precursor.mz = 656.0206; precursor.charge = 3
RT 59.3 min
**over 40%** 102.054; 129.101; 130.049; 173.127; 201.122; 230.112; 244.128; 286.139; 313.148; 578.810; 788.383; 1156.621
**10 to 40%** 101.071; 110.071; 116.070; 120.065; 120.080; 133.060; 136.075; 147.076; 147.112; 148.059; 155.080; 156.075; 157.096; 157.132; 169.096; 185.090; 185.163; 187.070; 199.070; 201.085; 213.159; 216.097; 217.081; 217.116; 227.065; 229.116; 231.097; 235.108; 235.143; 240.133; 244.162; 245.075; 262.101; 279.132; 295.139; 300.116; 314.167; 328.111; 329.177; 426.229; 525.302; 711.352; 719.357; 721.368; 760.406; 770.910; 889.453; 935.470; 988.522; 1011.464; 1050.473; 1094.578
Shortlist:
* PSQIVGEVPAVEKENLEK	0.99
Formula: C86H144N22O30; Theoretical neutral mass: 1965.0419 Da; Error: -1.0 ppm; Cleavages seen: 10 of 17; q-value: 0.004; Protein: V-type ATP synthase subunit I (GXM18_12060, A0ABX6JBU6); Protein positions: 221-238; Taxon: Blautia producta; Precursor neutral mass: 1965.040 Da
Interpreted peaks:
1156.621,y10
578.810,y10²⁺
129.101,y1-H2O
102.054,imm E
286.139,VGE internal
313.148,b3
101.071,imm Q
426.229,b4
157.096,a2
721.368,y13²⁺
147.112,y1
185.090,b2
295.139,b3-H2O
889.453,y7
711.352,b7
329.177,SQI internal
988.522,y8
525.302,b5
770.910,y14²⁺
760.406,y6

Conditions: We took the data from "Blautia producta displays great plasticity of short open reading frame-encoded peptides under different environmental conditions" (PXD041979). Taxon: Blautia producta ATCC 27340 = DSM 2950. Conditions of this sample: strain: DSM 2950; genome: CP039126; material: cells; time: exponential phase; medium: YCFA; extract: low-molecular-weight fraction, basic depletion (ACN/TEAB). The sample was digested using trypsin. Precursor fragmentation: HCD.